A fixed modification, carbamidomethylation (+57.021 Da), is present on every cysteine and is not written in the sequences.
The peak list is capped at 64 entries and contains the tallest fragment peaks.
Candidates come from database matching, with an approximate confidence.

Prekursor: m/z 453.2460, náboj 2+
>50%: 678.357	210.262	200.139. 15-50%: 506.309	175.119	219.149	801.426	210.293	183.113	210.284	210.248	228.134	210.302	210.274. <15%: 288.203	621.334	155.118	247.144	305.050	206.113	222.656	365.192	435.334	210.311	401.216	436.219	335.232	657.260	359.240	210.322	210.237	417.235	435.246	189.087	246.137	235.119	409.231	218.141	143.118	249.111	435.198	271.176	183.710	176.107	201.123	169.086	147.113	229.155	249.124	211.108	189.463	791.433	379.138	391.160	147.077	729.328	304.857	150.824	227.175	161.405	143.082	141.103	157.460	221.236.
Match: NLGDFALR (uncertain); alternatively NLGDFAIR (uncertain)
Ion assignments, taking the likeliest candidate: 175.119 y1 +R, 288.203 y2 +L, 359.240 y3 +A, 506.309 y4 +F, 621.334 y5 +D, 678.357 y6 +G, 228.134 b2 +NL, 271.176 y2-NH3, 211.108 b2-NH3, 200.139 a2, 391.160 int. GDFA

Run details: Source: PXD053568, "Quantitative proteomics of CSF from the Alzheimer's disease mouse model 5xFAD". Sample species: Mus musculus. Conditions of this sample: material: cerebrospinal fluid. Digestion was done with trypsin. Data were collected with HCD fragmentation on Q Exactive HF.